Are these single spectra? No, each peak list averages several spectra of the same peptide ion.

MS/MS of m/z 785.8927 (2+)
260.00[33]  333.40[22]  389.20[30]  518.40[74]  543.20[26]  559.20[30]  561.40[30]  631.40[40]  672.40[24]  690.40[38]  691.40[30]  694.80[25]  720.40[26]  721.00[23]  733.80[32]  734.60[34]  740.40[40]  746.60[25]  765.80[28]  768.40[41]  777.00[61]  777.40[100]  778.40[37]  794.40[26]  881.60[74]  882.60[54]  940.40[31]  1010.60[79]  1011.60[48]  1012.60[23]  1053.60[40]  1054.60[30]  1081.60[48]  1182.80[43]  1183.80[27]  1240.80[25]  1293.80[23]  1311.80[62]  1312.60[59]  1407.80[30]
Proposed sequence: MKETAESYLGQSVK
ID confidence: 0.99
Competing matches: -
PTMs: none
Molecular formula: C67H111N17O24S
Cleavages seen: 10 of 13
Fragment assignments:
260.00[33](?)  333.40[22](y3)  389.20[30](b3)  518.40[74](y5)  543.20[26](b5-H2O)  559.20[30](?)  561.40[30](b5)  631.40[40](y6)  672.40[24](b6-H2O)  690.40[38](b6)  691.40[30](?)  694.80[25](?)  720.40[26](y13 2+)  721.00[23](?)  733.80[32](?)  734.60[34](?)  740.40[40](?)  746.60[25](?)  765.80[28](?)  768.40[41](?)  777.00[61](precursor-H2O 2+)  777.40[100](?)  778.40[37](?)  794.40[26](y7)  881.60[74](y8)  882.60[54](y8 iso1)  940.40[31](b8)  1010.60[79](y9)  1011.60[48](y9 iso1)  1012.60[23](?)  1053.60[40](b9)  1054.60[30](b9 iso1)  1081.60[48](y10)  1182.80[43](y11)  1183.80[27](y11 iso1)  1240.80[25](?)  1293.80[23](?)  1311.80[62](y12)  1312.60[59](?)  1407.80[30](?)

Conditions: The biological source of the sample is Danio rerio. Method used for fragmentation: CID. The fragment scans are low resolution (about ±0.5 m/z).